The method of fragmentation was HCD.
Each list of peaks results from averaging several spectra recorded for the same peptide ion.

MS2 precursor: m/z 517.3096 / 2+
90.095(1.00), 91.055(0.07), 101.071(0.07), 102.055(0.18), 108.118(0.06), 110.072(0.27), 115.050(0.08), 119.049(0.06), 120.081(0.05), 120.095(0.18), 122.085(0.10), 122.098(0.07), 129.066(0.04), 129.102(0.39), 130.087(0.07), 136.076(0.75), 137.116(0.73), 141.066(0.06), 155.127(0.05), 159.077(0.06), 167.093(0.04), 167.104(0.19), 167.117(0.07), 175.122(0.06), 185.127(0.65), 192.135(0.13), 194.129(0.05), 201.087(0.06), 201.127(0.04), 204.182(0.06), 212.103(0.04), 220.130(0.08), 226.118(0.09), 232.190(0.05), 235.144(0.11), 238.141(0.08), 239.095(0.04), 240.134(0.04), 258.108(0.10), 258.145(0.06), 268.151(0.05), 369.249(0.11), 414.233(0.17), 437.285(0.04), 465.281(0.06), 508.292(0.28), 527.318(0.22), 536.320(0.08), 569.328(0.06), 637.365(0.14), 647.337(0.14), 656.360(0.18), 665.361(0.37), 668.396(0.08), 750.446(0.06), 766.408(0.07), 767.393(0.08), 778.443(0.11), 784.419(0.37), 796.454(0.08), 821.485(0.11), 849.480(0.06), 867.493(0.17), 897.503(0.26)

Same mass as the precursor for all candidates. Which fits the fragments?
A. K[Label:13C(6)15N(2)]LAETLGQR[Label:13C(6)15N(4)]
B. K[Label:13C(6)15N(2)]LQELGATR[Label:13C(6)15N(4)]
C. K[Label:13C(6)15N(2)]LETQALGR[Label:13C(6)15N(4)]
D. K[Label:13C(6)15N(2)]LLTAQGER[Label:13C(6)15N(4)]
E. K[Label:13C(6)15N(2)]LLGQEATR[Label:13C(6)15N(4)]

B, which is K[Label:13C(6)15N(2)]LQELGATR[Label:13C(6)15N(4)].

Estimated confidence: 99%
Fragment matches: {"immonium Q": 101.071, "immonium E": 102.055, "y1-H2O": 167.117, "y1": 185.127, "b2-H2O": 232.190, "y4": 414.233, "y5": 527.318, "y6": 656.360, "y7-H2O": 766.408, "y7-NH3": 767.393, "y7": 784.419, "y8": 897.503}